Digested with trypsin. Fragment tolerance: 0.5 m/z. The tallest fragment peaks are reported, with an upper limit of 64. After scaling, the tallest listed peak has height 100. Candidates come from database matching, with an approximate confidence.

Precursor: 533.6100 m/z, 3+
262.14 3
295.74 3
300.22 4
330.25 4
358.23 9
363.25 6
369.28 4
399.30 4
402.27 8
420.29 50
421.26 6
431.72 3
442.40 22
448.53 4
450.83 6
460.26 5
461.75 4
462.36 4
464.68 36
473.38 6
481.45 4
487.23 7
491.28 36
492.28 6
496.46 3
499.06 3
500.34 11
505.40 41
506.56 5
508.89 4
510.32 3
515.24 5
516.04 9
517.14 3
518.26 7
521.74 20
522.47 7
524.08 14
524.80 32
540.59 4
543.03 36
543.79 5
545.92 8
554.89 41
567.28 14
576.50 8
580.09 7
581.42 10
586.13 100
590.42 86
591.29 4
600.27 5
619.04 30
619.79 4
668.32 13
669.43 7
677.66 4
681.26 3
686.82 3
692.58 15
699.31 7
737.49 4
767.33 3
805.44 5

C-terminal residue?
R (arginine).

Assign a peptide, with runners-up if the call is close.
EKQEAIYFVAGTSR (0.99)

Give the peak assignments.
y2 (262.14); a3 (358.23); y3 (363.25); y4 (420.29); y4 isotope (421.26); y5 (491.28); y5 isotope (492.28); b8++ (505.40); b4 (515.24); y10++ (543.03); b9++ (554.89); b10-H2O++ (581.42); b5 (586.13); y6 or b10++ (590.42); b11++ (619.04); b6 (699.31); y7 (737.49)